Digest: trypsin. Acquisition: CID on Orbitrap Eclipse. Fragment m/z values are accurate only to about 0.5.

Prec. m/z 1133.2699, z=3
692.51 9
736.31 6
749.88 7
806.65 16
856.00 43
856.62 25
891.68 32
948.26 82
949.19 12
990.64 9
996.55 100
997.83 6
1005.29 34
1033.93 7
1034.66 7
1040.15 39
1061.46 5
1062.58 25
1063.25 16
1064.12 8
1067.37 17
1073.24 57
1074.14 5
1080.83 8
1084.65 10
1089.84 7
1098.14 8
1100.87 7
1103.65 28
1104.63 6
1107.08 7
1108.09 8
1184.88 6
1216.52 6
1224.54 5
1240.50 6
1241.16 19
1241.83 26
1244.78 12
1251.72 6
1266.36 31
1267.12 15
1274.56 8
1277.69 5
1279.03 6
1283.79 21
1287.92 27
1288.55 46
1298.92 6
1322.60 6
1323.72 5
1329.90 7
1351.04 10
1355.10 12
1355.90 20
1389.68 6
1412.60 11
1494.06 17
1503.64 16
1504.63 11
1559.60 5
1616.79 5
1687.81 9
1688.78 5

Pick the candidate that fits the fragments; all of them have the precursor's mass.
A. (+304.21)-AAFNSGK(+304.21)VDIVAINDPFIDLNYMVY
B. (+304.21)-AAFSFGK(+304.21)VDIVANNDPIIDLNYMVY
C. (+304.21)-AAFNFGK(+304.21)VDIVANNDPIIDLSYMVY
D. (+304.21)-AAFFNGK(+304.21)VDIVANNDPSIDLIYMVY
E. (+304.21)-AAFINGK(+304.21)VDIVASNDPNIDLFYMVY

Answer: A

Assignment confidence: 99%
Peak assignments:
692.51: b8++
749.88: b9++
806.65: b10++
856.00: b11++
891.68: b12++
948.26: b13++
1005.29: b14++
1062.58: b15++
1184.88: b17++
1241.16: b18++
1274.56: y10
1298.92: b19++
1355.10: b20++
1389.68: y11
1412.60: b21++
1494.06: b22++
1503.64: y12
1504.63: y12 M+1
1559.60: b23++
1616.79: y13
1687.81: y14
1688.78: y14 M+1